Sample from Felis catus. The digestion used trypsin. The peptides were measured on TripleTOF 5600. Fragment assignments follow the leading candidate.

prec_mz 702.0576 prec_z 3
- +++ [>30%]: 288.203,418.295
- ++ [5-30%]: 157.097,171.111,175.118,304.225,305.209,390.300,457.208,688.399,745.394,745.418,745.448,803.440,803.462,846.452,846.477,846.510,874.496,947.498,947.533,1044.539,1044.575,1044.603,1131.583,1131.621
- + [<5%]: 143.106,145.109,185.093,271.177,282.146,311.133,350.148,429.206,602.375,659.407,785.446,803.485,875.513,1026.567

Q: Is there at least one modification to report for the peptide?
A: Yes, record an iTRAQ 8-plex tag on the N-terminus.

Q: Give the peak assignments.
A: int. PS-CO (157.097), int. AV (171.111), y1 (175.118), int. PS (185.093), y2-NH3 (271.177), y2 (288.203), a1 (390.300), b1 (418.295), int. PSGSGA (457.208), b3 (602.375), b4 (659.407), y6 (688.399), y7 (745.418), b6-H2O (785.446), b6 (803.462), y8 (846.477), b7 (874.496), y9 (947.533), y10-H2O (1026.567), y10 (1044.575), y11 (1131.583)

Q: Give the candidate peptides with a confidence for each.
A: (itraq8)-LPSGSGAVSPTTGSVVDIR
Confidence: confident

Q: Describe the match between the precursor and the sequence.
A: Error +1.5 ppm vs. calculated m/z 702.0566.

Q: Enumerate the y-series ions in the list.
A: y1, y2, y6, y7, y8, y9, y10 and y11.

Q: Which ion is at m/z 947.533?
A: The ion observed at m/z 947.533 is y9. It represents the last 9 residues (TTGSVVDIR), charge 1+.

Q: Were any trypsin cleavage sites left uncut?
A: There are none.